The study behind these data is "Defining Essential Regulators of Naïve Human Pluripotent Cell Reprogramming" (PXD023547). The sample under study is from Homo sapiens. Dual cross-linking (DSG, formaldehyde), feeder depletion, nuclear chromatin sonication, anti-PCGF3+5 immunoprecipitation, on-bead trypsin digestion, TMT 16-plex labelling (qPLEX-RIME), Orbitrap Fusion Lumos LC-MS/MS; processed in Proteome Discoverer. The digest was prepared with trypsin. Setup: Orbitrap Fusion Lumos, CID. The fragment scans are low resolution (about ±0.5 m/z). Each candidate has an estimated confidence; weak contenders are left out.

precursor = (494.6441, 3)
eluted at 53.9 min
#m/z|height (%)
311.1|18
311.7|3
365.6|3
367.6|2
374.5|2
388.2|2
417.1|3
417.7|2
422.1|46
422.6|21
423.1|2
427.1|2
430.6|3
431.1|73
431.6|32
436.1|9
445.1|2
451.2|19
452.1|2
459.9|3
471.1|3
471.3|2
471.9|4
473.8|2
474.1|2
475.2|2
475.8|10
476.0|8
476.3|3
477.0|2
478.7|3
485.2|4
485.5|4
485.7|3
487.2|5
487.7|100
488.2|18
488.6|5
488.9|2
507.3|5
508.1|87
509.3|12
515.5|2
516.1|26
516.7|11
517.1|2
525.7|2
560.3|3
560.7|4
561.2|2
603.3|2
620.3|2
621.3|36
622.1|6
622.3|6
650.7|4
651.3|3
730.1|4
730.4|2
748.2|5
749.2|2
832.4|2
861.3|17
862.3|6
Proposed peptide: (tmtpro)-VESQLIGK(tmtpro)
Estimated probability: 35%
Next best: other (prob. 65%)
Marked peaks: [(451.2, "y1"), (508.1, "y2"), (621.3, "y3"), (311.1, "y3^2+"), (475.8, "y6^2+"), (748.2, "b4"), (861.3, "b5"), (431.1, "b5^2+"), (487.7, "b6^2+"), (516.1, "b7^2+"), (603.3, "y3-H2O"), (422.1, "b5-H2O^2+"), (452.1, "y1 13C"), (509.3, "y2 13C"), (622.1, "y3 13C"), (749.2, "b4 13C"), (862.3, "b5 13C")]